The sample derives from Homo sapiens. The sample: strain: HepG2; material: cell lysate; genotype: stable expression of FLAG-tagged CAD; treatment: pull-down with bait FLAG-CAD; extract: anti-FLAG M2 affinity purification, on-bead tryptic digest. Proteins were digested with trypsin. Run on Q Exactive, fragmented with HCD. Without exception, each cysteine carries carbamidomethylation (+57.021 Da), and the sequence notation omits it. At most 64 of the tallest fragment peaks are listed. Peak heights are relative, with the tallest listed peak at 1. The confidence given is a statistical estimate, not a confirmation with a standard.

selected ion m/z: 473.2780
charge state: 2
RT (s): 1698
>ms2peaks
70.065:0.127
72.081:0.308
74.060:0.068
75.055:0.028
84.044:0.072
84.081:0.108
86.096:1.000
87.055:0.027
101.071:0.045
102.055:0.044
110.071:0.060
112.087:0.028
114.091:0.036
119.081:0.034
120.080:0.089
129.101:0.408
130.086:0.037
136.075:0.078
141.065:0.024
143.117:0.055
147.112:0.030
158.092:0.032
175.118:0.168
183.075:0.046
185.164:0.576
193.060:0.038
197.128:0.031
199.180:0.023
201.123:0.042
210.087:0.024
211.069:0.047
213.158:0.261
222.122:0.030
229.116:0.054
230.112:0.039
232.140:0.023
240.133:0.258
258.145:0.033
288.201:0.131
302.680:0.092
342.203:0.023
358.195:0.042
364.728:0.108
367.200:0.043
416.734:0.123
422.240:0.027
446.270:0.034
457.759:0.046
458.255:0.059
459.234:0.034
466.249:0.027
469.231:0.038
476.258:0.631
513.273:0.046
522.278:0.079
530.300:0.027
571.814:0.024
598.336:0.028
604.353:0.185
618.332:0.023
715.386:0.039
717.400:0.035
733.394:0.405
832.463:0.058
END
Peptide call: IVEKPFGR
Est. probability: 99%
Modified residues: none | Bonds covered: 6 of 7 | Taxon: Homo sapiens | Cleavage: one end was not made by the enzyme | Order taken from the database: P5-F6
Peak annotations: 70.065 P immonium; 72.081 V immonium; 84.044 E-H2O immonium; 84.081 K-NH3 immonium; 86.096 L/I immonium; 102.055 E immonium; 112.087 R-NH3 immonium; 120.080 F immonium; 158.092 y1-NH3; 175.118 y1; 185.164 a2; 201.123 int VE-CO; 213.158 b2; 229.116 int VE; 232.140 y2; 240.133 int EK-H2O; 258.145 int EK; 302.680 y5^2; 342.203 b3; 358.195 y6-H2O^2; 367.200 y6^2; 416.734 y7^2; 459.234 y4-NH3; 476.258 y4; 604.353 y5; 715.386 y6-H2O; 733.394 y6; 832.463 y7